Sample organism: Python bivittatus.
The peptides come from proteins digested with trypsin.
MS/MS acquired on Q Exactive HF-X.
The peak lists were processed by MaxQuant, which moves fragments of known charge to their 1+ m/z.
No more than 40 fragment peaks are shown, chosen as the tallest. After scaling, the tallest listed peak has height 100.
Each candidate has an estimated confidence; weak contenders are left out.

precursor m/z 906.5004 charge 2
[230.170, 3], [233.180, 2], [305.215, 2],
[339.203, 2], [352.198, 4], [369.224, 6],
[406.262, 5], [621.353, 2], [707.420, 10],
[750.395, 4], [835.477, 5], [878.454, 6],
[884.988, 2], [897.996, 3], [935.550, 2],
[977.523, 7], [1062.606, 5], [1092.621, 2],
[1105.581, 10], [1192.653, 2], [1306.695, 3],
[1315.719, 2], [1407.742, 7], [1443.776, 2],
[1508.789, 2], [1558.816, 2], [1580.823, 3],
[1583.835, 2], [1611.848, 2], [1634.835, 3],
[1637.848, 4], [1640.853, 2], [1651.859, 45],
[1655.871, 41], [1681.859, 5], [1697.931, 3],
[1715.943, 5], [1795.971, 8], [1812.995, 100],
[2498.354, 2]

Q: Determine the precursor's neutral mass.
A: The value is 1810.986 Da, the product of (m/z − 1.00728) and 2.

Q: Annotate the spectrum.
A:
mz,ion
369.224,y3 +PRP
707.420,y6 +PLQ
835.477,y7 +Q
1062.606,y9 +QV
406.262,b1 +(+304.21)-T
621.353,b3 +TN
750.395,b4 +E
878.454,b5 +Q
977.523,b6 +V
1105.581,b7 +Q
1315.719,b9 +PL
1443.776,b10 +Q
352.198,y3-NH3
339.203,int(QPL)
305.215,whole tag

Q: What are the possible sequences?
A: {"(+304.21)-TTNEQVQPLQPRP": "high"}

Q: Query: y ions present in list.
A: y3, y6, y7 and y9.

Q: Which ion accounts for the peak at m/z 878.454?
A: Identity of m/z 878.454: b5 - the first 5 residues (TTNEQ), charge 1+.

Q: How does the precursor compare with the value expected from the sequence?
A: Using the theoretical m/z of 906.5004, one obtains an error of 0.0 ppm.

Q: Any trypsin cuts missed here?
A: Missed cleavages: none.